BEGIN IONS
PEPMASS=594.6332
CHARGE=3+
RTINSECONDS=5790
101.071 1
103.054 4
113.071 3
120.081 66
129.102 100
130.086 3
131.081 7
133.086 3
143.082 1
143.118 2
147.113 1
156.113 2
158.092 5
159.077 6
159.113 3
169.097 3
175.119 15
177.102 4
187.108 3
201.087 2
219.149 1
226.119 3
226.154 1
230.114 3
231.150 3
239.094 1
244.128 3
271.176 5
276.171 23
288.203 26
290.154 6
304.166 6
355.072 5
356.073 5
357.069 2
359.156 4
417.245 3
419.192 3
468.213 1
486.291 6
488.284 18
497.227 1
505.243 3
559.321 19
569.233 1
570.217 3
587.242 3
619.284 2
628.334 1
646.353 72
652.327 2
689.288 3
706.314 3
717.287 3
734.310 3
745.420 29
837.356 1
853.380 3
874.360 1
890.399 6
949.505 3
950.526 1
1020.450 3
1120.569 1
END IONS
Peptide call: [Carbamidomethyl]-VFDKDGNGFVSAAELR, 75%
Identified fragments: y1 175.119 | y2 288.203 | y3 417.245 | y4 488.284 | y5 559.321 | y6 646.353 | y7 745.420 | y9 949.505 | y11 1120.569 | b2 304.166 | b3 419.192 | b8 890.399 | y1-17 158.092 | y2-17 271.176 | y6-18 628.334 | b9-17 1020.450 | a1 129.102 | a2 276.171 | internal SA-28 131.081 | internal AA 143.082 | internal SA 159.077 | internal VS-28 159.113 | internal VS-18 169.097 | internal VS 187.108 | internal AE 201.087 | internal SAA 230.114 | internal DK 244.128 | internal DKD 359.156 | imm F 120.081

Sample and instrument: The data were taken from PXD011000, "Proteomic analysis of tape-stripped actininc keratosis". The sample material stems from Homo sapiens. Sample details: material: skin stratum corneum (tape strip); clinical group: actinic keratosis lesion. The proteins underwent trypsin digestion. Note that the data were acquired on Q Exactive with HCD fragmentation.